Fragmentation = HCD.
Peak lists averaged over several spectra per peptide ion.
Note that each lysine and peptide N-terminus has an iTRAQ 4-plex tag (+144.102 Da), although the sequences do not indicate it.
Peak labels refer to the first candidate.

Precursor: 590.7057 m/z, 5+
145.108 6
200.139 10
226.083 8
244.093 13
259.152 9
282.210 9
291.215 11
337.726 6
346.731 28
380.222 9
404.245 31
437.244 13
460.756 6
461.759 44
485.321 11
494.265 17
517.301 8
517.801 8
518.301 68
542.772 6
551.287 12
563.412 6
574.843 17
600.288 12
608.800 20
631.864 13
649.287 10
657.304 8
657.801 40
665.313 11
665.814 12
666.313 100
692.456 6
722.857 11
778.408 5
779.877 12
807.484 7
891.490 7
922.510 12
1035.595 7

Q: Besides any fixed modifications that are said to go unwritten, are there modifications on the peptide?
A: No, nothing to report.

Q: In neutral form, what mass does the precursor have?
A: 2948.492 Da, calculated as (m/z − 1.00728) × 5.

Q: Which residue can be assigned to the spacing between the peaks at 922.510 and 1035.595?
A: The separation is 113.085, consistent with leucine or isoleucine (L/I) at residue mass 113.084.

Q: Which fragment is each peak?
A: 291.215 -> y1 | 563.412 -> y2 | 282.210 -> y2++ | 692.456 -> y3 | 346.731 -> y3++ | 807.484 -> y4 | 404.245 -> y4++ | 922.510 -> y5 | 461.759 -> y5++ | 1035.595 -> y6 | 518.301 -> y6++ | 574.843 -> y7++ | 631.864 -> y8++ | 259.152 -> b1 | 380.222 -> b4++ | 437.244 -> b5++ | 494.265 -> b6++ | 551.287 -> b7++ | 608.800 -> b8++ | 666.313 -> b9++ | 722.857 -> b10++ | 779.877 -> b11++ | 337.726 -> y3-H2O++ | 542.772 -> b7-NH3++ | 600.288 -> b8-NH3++ | 657.304 -> b9-H2O++ | 657.801 -> b9-NH3++ | 226.083 -> internal NE-H2O | 244.093 -> internal NE | 145.108 -> cleaved tag

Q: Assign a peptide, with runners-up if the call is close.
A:
  NKNNNNNDDINENIIDDEKK (near certain)